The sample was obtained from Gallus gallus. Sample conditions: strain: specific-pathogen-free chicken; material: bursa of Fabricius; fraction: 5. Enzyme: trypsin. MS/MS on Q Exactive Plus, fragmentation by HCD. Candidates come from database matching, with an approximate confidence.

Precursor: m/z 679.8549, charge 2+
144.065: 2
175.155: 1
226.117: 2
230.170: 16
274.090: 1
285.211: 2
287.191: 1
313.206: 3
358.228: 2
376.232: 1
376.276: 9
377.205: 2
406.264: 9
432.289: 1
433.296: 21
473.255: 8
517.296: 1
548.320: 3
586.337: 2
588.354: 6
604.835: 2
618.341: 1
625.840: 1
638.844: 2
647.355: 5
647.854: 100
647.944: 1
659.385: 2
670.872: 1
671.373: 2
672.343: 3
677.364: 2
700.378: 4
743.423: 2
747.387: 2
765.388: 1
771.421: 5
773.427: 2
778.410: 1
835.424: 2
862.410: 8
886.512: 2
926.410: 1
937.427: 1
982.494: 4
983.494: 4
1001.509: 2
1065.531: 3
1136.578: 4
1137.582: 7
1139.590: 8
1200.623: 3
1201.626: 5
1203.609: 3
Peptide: (+229.16)-M(+15.99)FGTEN(+0.98)GK(+229.16) [0.99]
Mods: a TMT 6/10/11-plex tag on the N-terminus, oxidation on M1, deamidation on N6 and a TMT 6/10/11-plex tag on K8
Chemical formula: C53[13C]8H97N11[15N]2O19S
Theoretical neutral mass: 1357.6953 Da
Precursor error: -0.1 ppm
Intensity explained: 62%
Bonds covered: 7 of 7
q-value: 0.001
Neutral mass: 1357.695 Da
Residues whose order the peaks leave open: none
Peak annotations: intact tag = 230.17, y1 = 376.28, b1 = 377.21, y2 = 433.30, b3-CH4SO = 517.30, y3 = 548.32, b4-CH4SO = 618.34, precursor-CH4SO^2+ = 647.85, y4 = 677.36, b5-CH4SO = 747.39, y5 = 778.41, y6 = 835.42, b6-CH4SO = 862.41, b6 = 926.41, y7 = 982.49, y7 iso1 = 983.49